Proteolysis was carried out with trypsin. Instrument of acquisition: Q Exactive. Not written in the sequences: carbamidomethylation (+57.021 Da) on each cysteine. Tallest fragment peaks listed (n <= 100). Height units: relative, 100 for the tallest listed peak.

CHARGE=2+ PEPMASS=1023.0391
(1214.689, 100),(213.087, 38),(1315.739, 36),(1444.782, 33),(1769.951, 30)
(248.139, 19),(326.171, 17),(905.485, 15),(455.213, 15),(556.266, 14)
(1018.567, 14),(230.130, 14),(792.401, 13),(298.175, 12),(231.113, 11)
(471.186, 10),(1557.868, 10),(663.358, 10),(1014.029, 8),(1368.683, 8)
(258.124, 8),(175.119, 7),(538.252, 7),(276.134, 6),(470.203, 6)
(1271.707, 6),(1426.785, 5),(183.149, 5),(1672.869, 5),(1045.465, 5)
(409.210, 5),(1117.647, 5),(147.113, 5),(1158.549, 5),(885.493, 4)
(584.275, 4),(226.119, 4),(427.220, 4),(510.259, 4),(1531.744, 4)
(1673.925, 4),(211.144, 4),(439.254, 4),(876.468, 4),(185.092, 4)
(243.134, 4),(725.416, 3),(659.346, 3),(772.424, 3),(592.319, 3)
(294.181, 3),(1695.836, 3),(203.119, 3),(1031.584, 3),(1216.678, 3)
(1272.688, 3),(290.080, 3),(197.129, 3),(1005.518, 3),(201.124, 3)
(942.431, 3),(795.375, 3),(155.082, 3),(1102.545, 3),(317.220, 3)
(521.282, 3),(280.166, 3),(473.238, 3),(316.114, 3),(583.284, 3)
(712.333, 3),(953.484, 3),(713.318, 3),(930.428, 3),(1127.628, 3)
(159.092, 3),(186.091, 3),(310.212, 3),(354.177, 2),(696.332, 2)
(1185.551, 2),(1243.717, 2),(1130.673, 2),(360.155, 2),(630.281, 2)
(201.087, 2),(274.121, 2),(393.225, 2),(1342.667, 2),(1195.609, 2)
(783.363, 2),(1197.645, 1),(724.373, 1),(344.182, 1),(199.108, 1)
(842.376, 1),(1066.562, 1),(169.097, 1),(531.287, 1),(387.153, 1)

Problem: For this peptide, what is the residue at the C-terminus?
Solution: Arginine [R].

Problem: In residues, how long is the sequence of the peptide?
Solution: 18 residues in total.

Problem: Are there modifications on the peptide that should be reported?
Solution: No reportable modification.

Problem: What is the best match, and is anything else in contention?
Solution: QFPDIETPVLIEAAQFAR, 99%

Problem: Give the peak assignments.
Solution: 175.119 is y_1, 393.225 is y_3, 521.282 is y_4, 592.319 is y_5, 663.358 is y_6, 792.401 is y_7, 905.485 is y_8, 1018.567 is y_9, 1117.647 is y_10, 1214.689 is y_11, 1315.739 is y_12, 1444.782 is y_13, 1557.868 is y_14, 1769.951 is y_16, 276.134 is b_2, 876.468 is y_16-H2O²⁺, 258.124 is b_2-H2O, 470.203 is b_4-H2O, 471.186 is b_4-NH3, 583.284 is b_5-H2O, 584.275 is b_5-NH3, 712.333 is b_6-H2O, 713.318 is b_6-NH3, 248.139 is a_2, 1014.029 is precursor-H2O²⁺, 185.092 is int(PD-CO), 197.129 is int(PV), 199.108 is int(TP), 201.087 is int(EA), 213.087 is int(PD), 243.134 is int(IE), 280.166 is int(TPV-H2O), 298.175 is int(TPV), 310.212 is int(PVL), 326.171 is int(PDI), 344.182 is int(IET), 360.155 is int(FPD), 427.220 is int(ETPV), 455.213 is int(PDIE), 473.238 is int(FPDI)

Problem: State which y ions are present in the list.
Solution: y1, y3, y4, y5, y6, y7, y8, y9, y10, y11, y12, y13, y14 and y16.